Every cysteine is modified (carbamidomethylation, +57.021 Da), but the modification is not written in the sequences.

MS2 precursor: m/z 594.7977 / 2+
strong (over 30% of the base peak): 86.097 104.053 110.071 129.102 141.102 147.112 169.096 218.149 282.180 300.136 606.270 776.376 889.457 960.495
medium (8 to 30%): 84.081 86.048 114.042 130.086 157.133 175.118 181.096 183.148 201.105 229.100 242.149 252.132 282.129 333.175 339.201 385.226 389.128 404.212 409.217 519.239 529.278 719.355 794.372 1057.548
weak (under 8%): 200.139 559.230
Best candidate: MPALGLSDADAK
Confidence in the match: firm, 99%
Competing matches: nothing close
Calculated monoisotopic mass: 1187.5856 Da
Error: -4.0 ppm
Intensity explained: 84%
Bond coverage: 11 of 11
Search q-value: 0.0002
Precursor neutral mass: 1187.581 Da
Peak annotations: 84.081 -> imm. K-NH3, 86.097 -> imm. L/I, 104.053 -> imm. M, 129.102 -> y1-H2O+, 130.086 -> y1-NH3+, 141.102 -> int PA-CO, 147.112 -> y1+, 169.096 -> int PA, 200.139 -> y2-H2O+, 201.105 -> a2+, 218.149 -> y2+, 229.100 -> b2+, 242.149 -> int ALG, 282.129 -> b3-H2O+, 282.180 -> int PAL, 300.136 -> b3+, 333.175 -> y3+, 339.201 -> int PALG, 389.128 -> int SDAD, 404.212 -> y4+, 519.239 -> y5+, 529.278 -> y11++, 606.270 -> y6+, 719.355 -> y7+, 776.376 -> y8+, 889.457 -> y9+, 960.495 -> y10+, 1057.548 -> y11+

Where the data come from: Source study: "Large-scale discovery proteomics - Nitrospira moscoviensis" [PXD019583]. Source species: Nitrospira moscoviensis. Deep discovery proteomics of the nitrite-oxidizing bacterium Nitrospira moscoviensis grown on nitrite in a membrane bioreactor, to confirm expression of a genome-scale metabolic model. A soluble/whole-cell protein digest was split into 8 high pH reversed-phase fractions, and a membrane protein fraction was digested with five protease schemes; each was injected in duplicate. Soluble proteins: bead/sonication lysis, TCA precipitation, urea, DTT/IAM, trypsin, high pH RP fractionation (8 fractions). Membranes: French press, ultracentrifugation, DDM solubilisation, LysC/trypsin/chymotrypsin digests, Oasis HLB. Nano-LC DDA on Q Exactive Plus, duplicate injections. Experimental condition: run type: fraction series; strain: M-1; genome: NZ_CP011801.1; material: cells; medium: NOB mineral salts medium with nitrite; setting: membrane bioreactor, steady state; extract: soluble protein fraction, high pH reversed-phase fractionated; fraction: high pH fraction 3. Protease: trypsin.